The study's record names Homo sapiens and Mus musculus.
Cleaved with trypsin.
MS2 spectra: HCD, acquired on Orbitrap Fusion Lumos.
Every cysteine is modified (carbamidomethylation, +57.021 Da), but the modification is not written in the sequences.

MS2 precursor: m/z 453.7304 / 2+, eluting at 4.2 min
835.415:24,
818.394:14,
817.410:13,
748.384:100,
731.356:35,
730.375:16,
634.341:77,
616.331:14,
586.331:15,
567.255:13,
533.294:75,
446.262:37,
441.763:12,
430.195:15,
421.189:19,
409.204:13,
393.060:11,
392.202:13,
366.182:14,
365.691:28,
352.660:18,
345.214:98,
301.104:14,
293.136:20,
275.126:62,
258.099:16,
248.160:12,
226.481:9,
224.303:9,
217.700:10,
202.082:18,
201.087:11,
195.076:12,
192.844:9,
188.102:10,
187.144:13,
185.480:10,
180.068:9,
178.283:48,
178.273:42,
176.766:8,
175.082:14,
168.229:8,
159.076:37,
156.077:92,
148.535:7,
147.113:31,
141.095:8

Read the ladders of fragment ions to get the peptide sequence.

Precursor m/z 453.7304, charge 2+, neutral mass 905.446 Da.

y series, read from the C-terminus, starting from water plus a proton (19.018):
y1 147.113: +128.095 = K
y2 248.160: +101.047 = T
y3 345.214: +97.054 = P
y4 446.262: +101.048 = T
y5 533.294: +87.032 = S
y6 634.341: +101.047 = T
y7 748.384: +114.043 = N
y8 835.415: +87.031 = S
Gap from the last y ion to MH+: 71.04 = A

matched_peptide = ASNTSTPTK; calculated_mass = 905.445 Da.

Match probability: 0.99
Fragment annotation:
147.11  y1
159.08  b2
202.08  int(SN)
248.16  y2
345.21  y3
365.69  y7-H2O²⁺
366.18  y7-NH3²⁺
409.20  y8-H2O²⁺
446.26  y4
533.29  y5
616.33  y6-H2O
634.34  y6
730.38  y7-H2O
731.36  y7-NH3
748.38  y7
817.41  y8-H2O
818.39  y8-NH3
835.42  y8